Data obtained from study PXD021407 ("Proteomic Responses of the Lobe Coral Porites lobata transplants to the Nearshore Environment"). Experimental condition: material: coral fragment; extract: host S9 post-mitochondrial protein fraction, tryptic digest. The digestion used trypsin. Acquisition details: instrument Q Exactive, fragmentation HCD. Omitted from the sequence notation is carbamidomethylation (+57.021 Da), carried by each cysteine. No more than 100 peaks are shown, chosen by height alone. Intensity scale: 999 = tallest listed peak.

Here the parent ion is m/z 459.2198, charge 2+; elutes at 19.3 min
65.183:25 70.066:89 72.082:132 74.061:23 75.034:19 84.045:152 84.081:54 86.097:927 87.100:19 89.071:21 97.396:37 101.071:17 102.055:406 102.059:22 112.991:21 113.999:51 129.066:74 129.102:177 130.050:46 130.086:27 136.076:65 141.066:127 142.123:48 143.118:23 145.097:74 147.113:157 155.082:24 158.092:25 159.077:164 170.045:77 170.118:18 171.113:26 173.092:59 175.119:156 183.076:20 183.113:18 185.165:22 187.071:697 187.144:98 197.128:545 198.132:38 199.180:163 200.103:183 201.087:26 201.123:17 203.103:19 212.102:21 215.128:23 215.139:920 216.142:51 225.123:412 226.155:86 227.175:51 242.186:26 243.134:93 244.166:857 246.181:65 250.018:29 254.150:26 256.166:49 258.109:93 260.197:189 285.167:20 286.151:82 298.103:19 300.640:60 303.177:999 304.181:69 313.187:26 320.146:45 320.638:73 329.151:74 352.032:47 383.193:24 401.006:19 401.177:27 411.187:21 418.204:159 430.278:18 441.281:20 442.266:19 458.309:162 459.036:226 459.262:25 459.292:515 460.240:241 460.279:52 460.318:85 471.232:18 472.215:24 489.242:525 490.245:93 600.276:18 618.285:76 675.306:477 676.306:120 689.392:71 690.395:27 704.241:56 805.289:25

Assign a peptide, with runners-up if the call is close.
ELGEADQR (confidence 99%)

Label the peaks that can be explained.
175.119 y1; 303.177 y2; 418.204 y3; 489.242 y4; 618.285 y5; 675.306 y6; 243.134 b2; 158.092 y1-NH3; 285.167 y2-H2O; 286.151 y2-NH3; 401.177 y3-NH3; 471.232 y4-H2O; 472.215 y4-NH3; 600.276 y5-H2O; 300.640 y5-H2O^2; 329.151 y6-H2O^2; 225.123 b2-H2O; 411.187 b4-H2O; 102.055 a1; 215.139 a2; 143.118 int(LG-CO); 159.077 int(GE-CO); 171.113 int(LG); 173.092 int(EA-CO); 183.076 int(EA-H2O); 187.071 int(GE); 201.087 int(EA); 258.109 int(GEA); 84.045 immonium E-H2O; 86.097 immonium L/I; 101.071 immonium Q; 87.100 immonium L/I+i; 216.142 a2+i; 304.181 y2+i; 490.245 y4+i; 676.306 y6+i

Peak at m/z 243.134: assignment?
mz=243.134; ion=b2; description=the first 2 residues (EL), charge 1+